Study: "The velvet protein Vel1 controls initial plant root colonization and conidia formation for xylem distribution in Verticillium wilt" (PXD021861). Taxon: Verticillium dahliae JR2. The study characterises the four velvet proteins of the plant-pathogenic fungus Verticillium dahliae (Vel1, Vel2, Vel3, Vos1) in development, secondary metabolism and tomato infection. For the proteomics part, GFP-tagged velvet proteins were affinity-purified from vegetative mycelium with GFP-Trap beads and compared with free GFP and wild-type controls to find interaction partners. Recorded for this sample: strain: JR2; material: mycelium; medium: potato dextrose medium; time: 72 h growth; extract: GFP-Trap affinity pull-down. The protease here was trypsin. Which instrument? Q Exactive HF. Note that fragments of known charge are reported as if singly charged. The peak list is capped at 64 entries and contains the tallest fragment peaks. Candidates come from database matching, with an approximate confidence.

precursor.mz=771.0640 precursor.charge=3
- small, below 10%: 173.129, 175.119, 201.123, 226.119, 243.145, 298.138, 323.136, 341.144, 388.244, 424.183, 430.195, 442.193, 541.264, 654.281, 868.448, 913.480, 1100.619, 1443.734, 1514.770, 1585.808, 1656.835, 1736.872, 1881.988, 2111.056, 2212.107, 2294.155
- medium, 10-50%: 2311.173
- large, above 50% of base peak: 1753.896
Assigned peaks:
* 175.119 = y1+
* 388.244 = y3+
* 1100.619 = y11+
* 1443.734 = y14+
* 1514.770 = y15+
* 1585.808 = y16+
* 1656.835 = y17+
* 1753.896 = y18+
* 1881.988 = y19+
* 2111.056 = y21+
* 2212.107 = y22+
* 201.123 = b2+
* 430.195 = b4+
* 868.448 = b9+
* 913.480 = y9-NH3+
* 1736.872 = y18-NH3+
* 298.138 = b3-H2O+
* 541.264 = b5-NH3+
* 173.129 = a2+
* 2311.173 = parent+
* 243.145 = internal-NK
Leading candidate: VTDNKPAAANNDAVLASAAEGRR, very strong, 99%
Elemental formula: C94H159N33O35
Precursor mass error: +1.1 ppm
Intensity explained: 90%
Bonds covered: 11 of 22
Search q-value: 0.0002
Source protein: RRM domain-containing protein (BJF96_g2511, A0A2J8FCL4)
Location: 28-50
Protein's organism: Verticillium dahliae